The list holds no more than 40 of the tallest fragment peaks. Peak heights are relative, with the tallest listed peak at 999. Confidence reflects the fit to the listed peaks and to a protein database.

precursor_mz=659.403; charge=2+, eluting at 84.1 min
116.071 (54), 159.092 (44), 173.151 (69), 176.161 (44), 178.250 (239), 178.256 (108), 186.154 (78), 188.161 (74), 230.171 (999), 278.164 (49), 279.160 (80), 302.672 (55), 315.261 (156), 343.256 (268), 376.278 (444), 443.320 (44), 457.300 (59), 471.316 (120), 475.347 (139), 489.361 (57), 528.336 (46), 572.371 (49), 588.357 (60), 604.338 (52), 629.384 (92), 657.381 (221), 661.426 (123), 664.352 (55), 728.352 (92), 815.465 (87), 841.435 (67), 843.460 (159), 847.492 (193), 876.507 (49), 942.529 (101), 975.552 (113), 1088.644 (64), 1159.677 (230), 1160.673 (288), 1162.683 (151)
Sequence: [+229.1629]-LQGEWVK[+229.1629]
ID confidence: near certain
Close rivals: none in contention
Chemical formula: C56[13C]8H102N12[15N]2O15 | Theoretical neutral mass: 1316.7858 Da | Explained intensity: 61% | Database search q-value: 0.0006 | Protein: DNA mismatch repair protein MutS domain protein (Dhaf_3595, B8FQS5) | Protein positions: 98-104 | Protein's organism: Desulfitobacterium hafniense | Measured neutral mass: 1316.791 Da
Ions assigned: 159.092 is immonium W, 230.171 is intact tag, 315.261 is a1, 343.256 is b1, 376.278 is y1, 443.320 is a2, 471.316 is b2, 475.347 is y2, 528.336 is b3, 629.384 is a4, 657.381 is b4, 661.426 is y3, 815.465 is a5, 843.460 is b5, 847.492 is y5, 942.529 is b6, 975.552 is y6

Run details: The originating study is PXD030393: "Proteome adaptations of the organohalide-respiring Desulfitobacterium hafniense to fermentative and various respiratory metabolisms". The sample derives from Desulfitobacterium hafniense DCB-2. Experimental condition: strain: DCB-2; material: cells; extract: OFF-Gel peptide fraction; fraction: 06. The sample was digested using trypsin. Data were collected with HCD fragmentation on Orbitrap Fusion Lumos.